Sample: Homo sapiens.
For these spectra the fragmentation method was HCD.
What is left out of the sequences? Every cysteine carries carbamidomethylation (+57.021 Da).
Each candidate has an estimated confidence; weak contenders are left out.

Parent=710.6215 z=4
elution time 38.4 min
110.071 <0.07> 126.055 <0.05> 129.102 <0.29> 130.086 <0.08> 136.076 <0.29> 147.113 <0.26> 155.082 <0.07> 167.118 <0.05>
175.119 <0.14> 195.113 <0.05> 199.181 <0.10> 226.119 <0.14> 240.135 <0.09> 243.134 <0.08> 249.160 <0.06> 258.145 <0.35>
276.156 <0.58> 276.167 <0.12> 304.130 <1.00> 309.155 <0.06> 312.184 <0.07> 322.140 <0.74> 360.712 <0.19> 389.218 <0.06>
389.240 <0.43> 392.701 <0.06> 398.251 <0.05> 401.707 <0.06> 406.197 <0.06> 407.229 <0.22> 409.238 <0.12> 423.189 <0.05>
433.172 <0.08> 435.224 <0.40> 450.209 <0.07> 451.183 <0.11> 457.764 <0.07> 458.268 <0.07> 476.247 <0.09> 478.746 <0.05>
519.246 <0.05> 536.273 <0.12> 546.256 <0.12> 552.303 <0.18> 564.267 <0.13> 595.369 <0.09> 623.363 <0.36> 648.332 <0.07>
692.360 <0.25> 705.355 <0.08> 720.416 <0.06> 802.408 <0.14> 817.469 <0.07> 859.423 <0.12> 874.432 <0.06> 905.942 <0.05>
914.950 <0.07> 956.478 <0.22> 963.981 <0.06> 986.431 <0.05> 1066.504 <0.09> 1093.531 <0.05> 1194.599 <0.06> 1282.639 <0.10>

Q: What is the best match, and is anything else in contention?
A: LQRPQPPPPPPGAHSPGATPGPGTATAER (99%)

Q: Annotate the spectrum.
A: 110.071: H immonium | 175.119: y1 | 226.119: internal-PGA | 309.155: internal-PGPG | 312.184: b5^2 | 360.712: b6^2 | 389.218: internal-PPPP | 392.701: y8-H2O^2 | 398.251: b3 | 401.707: y8^2 | 409.238: b7^2 | 450.209: internal-PGAHS | 457.764: b8^2 | 458.268: b8^2+i | 476.247: y4 | 478.746: y10^2 | 552.303: b16^3 | 595.369: a5 | 623.363: b5 | 648.332: y6 | 705.355: y7 | 720.416: b6 | 802.408: y8 | 817.469: b7 | 859.423: y9 | 905.942: y20-H2O^2 | 914.950: y20^2 | 956.478: y10 | 1282.639: y14

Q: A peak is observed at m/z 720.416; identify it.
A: m/z 720.416, ion b6, the first 6 residues (LQRPQP), charge 1+.